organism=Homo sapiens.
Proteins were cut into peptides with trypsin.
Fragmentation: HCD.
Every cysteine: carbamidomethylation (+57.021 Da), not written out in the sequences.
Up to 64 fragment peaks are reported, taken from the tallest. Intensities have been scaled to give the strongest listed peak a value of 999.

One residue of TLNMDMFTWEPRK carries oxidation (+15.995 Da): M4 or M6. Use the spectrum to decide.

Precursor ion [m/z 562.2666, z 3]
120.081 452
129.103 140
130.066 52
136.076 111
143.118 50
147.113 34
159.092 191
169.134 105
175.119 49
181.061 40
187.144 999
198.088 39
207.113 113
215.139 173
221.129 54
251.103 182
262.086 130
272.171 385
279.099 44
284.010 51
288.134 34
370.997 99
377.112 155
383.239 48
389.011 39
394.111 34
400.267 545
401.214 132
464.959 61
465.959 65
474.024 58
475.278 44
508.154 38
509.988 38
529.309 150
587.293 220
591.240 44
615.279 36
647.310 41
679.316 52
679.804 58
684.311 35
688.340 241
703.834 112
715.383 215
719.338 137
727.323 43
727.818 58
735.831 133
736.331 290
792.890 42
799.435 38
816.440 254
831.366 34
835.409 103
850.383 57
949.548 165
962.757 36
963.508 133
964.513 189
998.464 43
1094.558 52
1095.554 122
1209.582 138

The residue carrying it is M4: TLNM(ox)DMFTWEPRK. Modification at M4 explains b5 at 591.240, y8 at 1094.558 and y9 at 1209.582; modification at M6 does not.

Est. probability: 99%
Interpreted peaks: [(120.081, "immonium F"), (129.103, "y1-H2O"), (147.113, "y1"), (159.092, "immonium W"), (187.144, "a2"), (215.139, "b2"), (262.086, "int NM(ox)"), (288.134, "int TW"), (377.112, "int NM(ox)D"), (383.239, "y3-NH3"), (394.111, "int M(ox)DM"), (400.267, "y3"), (508.154, "int NM(ox)DM"), (529.309, "y4"), (591.240, "b5"), (703.834, "y11-CH4SO^2"), (715.383, "y5"), (727.323, "y11-NH3^2"), (727.818, "y11-NH3^2+i"), (735.831, "y11^2"), (816.440, "y6"), (963.508, "y7"), (1094.558, "y8"), (1209.582, "y9")]